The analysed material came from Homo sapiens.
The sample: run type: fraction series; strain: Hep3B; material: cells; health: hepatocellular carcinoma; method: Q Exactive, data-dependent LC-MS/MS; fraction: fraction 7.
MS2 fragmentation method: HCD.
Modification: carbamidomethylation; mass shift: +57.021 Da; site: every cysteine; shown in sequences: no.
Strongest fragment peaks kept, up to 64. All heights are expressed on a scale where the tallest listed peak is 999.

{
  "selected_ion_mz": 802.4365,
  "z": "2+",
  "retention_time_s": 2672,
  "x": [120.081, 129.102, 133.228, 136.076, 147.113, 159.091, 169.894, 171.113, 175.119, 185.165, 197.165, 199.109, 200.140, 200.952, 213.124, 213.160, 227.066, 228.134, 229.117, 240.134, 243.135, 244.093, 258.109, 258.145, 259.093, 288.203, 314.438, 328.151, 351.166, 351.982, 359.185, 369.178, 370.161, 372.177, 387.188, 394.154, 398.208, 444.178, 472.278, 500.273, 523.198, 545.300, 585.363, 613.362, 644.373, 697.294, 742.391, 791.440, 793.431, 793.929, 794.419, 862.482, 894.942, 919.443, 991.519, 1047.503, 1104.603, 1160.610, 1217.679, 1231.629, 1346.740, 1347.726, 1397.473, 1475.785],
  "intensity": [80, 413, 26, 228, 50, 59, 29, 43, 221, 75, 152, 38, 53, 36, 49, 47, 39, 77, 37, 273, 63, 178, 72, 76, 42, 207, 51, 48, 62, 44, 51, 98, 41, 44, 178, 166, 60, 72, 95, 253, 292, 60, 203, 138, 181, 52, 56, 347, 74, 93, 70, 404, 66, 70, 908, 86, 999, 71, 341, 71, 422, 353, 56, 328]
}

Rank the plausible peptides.
KEEIIEAFVQELR
ID confidence: 99%

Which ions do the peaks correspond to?
120.081 immonium F | 175.119 y1 | 200.140 internal-VQ-CO | 228.134 internal-VQ | 240.134 b2-H2O | 243.135 internal-EI | 258.109 internal-QE | 258.145 b2 | 259.093 internal-EE | 288.203 y2 | 369.178 b3-H2O | 370.161 b3-NH3 | 372.177 internal-EEI | 387.188 b3 | 472.278 a4 | 500.273 b4 | 545.300 y4 | 585.363 a5 | 613.362 b5 | 644.373 y5 | 742.391 b6 | 791.440 y6 | 793.431 precursor-H2O^2 | 793.929 precursor-NH3^2 | 862.482 y7 | 991.519 y8 | 1104.603 y9 | 1217.679 y10 | 1346.740 y11 | 1475.785 y12

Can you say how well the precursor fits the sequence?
-2.0 ppm, based on a calculated m/z of 802.4381.

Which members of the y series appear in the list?
y1, y2, y4, y5, y6, y7, y8, y9, y10, y11 and y12.